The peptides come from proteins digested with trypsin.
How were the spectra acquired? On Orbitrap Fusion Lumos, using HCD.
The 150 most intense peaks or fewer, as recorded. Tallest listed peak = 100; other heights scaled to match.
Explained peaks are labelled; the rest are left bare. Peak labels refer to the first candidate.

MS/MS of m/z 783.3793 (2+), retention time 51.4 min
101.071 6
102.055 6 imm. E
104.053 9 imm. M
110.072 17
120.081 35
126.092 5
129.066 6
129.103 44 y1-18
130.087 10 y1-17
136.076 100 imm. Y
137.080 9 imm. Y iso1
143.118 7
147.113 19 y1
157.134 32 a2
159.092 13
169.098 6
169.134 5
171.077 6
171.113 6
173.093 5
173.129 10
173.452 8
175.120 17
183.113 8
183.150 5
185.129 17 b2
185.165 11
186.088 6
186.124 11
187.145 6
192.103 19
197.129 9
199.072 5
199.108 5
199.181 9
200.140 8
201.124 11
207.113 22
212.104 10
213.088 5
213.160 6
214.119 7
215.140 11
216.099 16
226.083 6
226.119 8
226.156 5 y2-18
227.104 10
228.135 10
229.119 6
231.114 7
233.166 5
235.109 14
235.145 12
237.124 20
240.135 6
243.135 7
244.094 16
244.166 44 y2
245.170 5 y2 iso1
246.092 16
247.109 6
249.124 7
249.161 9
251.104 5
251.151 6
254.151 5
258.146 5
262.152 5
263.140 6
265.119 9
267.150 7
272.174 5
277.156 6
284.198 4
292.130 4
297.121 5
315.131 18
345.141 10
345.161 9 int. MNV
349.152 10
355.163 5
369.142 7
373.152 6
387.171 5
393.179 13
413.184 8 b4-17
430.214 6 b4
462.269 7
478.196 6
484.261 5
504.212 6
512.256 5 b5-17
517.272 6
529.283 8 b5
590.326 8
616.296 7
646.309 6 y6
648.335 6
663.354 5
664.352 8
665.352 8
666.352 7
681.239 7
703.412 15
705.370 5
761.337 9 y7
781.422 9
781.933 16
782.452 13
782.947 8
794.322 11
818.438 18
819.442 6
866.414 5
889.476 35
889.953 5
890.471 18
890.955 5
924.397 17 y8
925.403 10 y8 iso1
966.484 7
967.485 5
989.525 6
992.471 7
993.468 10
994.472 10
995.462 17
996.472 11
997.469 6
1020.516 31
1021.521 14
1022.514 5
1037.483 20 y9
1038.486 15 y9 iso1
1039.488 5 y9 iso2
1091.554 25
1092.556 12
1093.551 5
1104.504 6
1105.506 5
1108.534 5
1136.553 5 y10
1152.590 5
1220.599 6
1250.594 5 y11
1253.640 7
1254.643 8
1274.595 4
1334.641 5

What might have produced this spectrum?
AIMNVLYDETGDPK [0.99]